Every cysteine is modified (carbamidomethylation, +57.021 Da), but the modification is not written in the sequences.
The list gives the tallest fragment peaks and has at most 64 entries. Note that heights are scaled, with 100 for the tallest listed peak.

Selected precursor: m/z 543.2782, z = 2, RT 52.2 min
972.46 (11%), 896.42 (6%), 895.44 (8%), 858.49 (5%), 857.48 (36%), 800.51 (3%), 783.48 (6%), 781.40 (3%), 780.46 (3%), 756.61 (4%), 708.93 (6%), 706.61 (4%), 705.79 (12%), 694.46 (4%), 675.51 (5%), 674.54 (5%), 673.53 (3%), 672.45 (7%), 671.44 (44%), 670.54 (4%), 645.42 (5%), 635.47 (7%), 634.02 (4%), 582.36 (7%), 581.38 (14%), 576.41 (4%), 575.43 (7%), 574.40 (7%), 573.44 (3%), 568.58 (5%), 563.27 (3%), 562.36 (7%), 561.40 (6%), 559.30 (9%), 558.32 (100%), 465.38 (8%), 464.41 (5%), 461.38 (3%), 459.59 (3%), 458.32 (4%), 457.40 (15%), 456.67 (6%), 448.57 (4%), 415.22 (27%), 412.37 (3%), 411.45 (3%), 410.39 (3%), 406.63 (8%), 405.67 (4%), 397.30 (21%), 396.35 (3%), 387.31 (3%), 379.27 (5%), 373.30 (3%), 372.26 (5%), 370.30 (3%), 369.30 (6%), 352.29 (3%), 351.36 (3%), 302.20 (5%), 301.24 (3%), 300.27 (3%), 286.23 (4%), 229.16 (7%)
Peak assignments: y4 = 461.38 | y5 = 558.32 | y6 = 671.44 | y7 = 800.51 | y8 = 857.48 | y9 = 972.46 | b2 = 229.16 | b3 = 286.23 | b4 = 415.22 | b4-H2O = 397.30 | a4 = 387.31 | y5 13C = 559.30 | y6 13C = 672.45 | y8 13C = 858.49
Assignment: IDGELPENAK, confident
Modified residues: none
Molecular formula: C46H76N12O18
Precursor mass error: +1.7 ppm
Share of listed intensity explained: 52%
Cleavages seen: 6 of 9
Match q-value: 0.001
From protein: VWFA domain-containing protein (Bd3132, Q6MIM2)
Organism: Bdellovibrio bacteriovorus
Precursor neutral mass: 1084.542 Da
Residues whose order the peaks leave open: E7-K10

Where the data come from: Sample details: organism: Bdellovibrio bacteriovorus; material: cells; extract: sucrose gradient top fraction (soluble cytosolic proteins); method: LTQ Orbitrap Velos, CID, 120 min stepped gradient. Proteins were proteolysed with trypsin. Fragmentation type: CID. MS2 resolution: low (0.5 m/z tolerance).